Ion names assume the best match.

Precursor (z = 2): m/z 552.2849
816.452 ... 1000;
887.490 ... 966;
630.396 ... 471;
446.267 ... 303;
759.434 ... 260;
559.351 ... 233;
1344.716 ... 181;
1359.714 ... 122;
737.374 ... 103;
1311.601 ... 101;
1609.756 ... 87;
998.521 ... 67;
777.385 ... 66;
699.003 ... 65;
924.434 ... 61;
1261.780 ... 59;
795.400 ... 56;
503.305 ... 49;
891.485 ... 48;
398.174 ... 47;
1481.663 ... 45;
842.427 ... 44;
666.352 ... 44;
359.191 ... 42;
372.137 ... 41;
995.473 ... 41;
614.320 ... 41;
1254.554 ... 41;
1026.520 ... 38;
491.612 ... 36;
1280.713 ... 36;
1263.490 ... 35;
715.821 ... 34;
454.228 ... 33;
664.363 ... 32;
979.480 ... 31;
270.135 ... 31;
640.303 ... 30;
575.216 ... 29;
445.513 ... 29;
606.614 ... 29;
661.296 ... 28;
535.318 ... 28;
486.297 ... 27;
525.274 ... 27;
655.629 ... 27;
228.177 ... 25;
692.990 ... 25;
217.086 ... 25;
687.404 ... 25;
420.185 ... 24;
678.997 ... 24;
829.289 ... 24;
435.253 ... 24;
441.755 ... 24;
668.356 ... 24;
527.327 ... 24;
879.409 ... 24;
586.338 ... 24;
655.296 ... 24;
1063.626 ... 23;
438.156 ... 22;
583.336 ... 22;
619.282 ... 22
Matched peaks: 446.267 = y4, 559.351 = y5, 630.396 = y6, 759.434 = y7, 816.452 = y8, 887.490 = y9, 217.086 = b2, 435.253 = y9-H2O^2, 998.521 = y10-H2O, 640.303 = b7-H2O
Likeliest peptide: SEAGEALSALR - 99%
PTMs: none
Molecular formula: C45H78N14O18
Calculated monoisotopic mass: 1102.5619 Da
Organism: Homo sapiens
Observed mass: 1102.555 Da
Order not shown by the fragments: S1-E2, S8-R11

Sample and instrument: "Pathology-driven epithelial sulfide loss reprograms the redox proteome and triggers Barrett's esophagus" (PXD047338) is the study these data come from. The sample under study is from Homo sapiens. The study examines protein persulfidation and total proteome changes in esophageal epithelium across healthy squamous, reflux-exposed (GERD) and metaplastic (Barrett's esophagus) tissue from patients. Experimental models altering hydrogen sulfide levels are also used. Sample details: material: esophageal biopsy. Peptides were generated by digestion with trypsin. Instrument of acquisition: timsTOF Pro 2.